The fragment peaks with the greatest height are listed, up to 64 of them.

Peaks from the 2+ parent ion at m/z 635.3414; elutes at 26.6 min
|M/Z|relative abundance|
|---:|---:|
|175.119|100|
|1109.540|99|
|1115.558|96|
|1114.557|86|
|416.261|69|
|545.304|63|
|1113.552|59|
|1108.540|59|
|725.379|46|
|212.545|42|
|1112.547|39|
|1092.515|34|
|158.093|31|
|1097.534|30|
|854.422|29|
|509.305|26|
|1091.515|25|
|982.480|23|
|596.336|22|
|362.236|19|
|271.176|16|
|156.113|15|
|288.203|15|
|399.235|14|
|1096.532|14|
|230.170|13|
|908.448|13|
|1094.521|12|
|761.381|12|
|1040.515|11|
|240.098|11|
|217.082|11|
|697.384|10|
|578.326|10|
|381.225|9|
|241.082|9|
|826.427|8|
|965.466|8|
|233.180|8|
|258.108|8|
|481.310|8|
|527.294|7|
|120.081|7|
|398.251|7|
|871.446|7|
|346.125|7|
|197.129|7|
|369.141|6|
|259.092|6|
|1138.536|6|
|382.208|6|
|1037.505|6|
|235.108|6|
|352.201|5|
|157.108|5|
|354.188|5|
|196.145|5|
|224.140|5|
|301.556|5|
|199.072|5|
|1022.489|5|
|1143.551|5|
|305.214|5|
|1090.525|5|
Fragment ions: {"175.119": "y1", "288.203": "y2", "416.261": "y3", "545.304": "y4", "761.381": "y6", "908.448": "y7", "362.236": "b1", "509.305": "b2", "596.336": "b3", "725.379": "b4", "854.422": "b5", "982.480": "b6", "157.108": "y1-H2O", "158.093": "y1-NH3", "271.176": "y2-NH3", "398.251": "y3-H2O", "399.235": "y3-NH3", "527.294": "y4-H2O", "578.326": "b3-H2O", "481.310": "a2", "697.384": "a4", "826.427": "a5", "346.125": "internal SEE", "120.081": "immonium F", "305.214": "intact tag"}
Best match: (tmtpro)-GFSEEQLR
Reliability: firm, 99%
Mods: a TMTpro tag on the N-terminus | Molecular formula: C49[13C]7H89N13[15N]2O18 | Mass error: -0.2 ppm | Share of listed intensity explained: 42% | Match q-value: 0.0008 | Protein match: Transgelin-3 (Tagln3, P37805) | Taxon: Rattus norvegicus | Neutral mass: 1268.668 Da

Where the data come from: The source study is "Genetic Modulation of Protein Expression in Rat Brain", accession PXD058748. The sample comes from Rattus norvegicus. The protein sample was treated with trypsin for digestion. Instrument: Orbitrap Fusion (fragmentation by HCD).